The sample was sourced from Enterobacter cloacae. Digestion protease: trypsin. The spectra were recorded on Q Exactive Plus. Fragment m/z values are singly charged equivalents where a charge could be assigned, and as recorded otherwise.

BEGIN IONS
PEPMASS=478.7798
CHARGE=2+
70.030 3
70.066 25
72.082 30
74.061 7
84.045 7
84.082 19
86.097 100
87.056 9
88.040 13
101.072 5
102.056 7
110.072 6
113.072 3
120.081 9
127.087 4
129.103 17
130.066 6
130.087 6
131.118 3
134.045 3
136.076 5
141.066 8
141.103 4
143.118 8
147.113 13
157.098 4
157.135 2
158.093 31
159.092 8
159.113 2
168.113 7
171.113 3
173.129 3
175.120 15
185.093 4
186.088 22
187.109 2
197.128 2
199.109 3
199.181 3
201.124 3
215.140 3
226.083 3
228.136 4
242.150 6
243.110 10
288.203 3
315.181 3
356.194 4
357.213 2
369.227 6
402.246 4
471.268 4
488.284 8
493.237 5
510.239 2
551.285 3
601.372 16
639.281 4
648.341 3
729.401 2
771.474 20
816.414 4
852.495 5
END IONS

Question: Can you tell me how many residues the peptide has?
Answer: The peptide is 9 residues long.

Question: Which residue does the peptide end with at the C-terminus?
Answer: Lysine [K].

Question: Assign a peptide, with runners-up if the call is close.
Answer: NAGILNQVK
Est. probability: 0.98

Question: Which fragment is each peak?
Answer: immonium V (72.08), immonium Q-NH3 (84.05), immonium K-NH3 (84.08), immonium L/I (86.10), a1 (87.06), immonium Q (101.07), y1-H2O (129.10), y1-NH3 (130.09), GI-CO internal (143.12), y1 (147.11), a2 (158.09), GI internal (171.11), b2 (186.09), b3-NH3 (226.08), LN internal (228.14), AGI internal (242.15), b3 (243.11), b4 (356.19), y3-NH3 (357.21), y4 (488.28), y5 (601.37), y7 (771.47)

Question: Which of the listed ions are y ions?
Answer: y1, y4, y5 and y7.

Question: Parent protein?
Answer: RpiB/LacA/LacB family sugar-phosphate isomerase (N7383_18490, A0AAW6S5J1), residues 153 to 161 (not unique: other genes encoding it, 4).